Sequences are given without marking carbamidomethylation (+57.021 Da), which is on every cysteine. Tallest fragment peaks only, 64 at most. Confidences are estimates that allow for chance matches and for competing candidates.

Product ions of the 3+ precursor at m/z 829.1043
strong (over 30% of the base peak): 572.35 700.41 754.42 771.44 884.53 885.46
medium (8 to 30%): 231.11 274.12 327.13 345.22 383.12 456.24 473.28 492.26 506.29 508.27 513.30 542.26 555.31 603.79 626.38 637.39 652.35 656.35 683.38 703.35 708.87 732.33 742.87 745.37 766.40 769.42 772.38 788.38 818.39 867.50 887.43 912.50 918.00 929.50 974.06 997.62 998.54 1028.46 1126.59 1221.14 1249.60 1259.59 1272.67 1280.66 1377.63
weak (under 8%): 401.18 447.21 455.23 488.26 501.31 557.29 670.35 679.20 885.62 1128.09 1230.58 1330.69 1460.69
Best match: VMPALMEIIQSDCILAQVQAVR - firm
Modified residues: only the fixed ones
Chemical formula: C107H185N29O32S3
Calculated mass: 2484.2903 Da
Backbone bonds with an ion: 13 of 21
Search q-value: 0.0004
From protein: Armadillo repeat-containing protein 12 (Armc12, Q80X86)
Protein positions: 190-211
Protein's organism: Mus musculus
Peak identities: b2 231.11, int(CI) 274.12, y3 345.22, y4 473.28, int(PALME) 542.26, y5 572.35, y6-NH3 683.38, y6 700.41, y7-NH3 754.42, y7 771.44, b7 772.38, y8-NH3 867.50, y8 884.53, b8 885.46, y9 997.62, b9 998.54, b10 1126.59, y20(2+) 1128.09, y11 1272.67

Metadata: Organism(s): Mus musculus. Sample conditions: material: sperm from caudal epididymis; time: 8 weeks old; multiplexed genotypes: Tmem232 knockout and wild type. Digestion: trypsin. Spectra from timsTOF Pro. These are deconvoluted peaks, so an ion of higher charge, the precursor included, can appear at its 1+ m/z.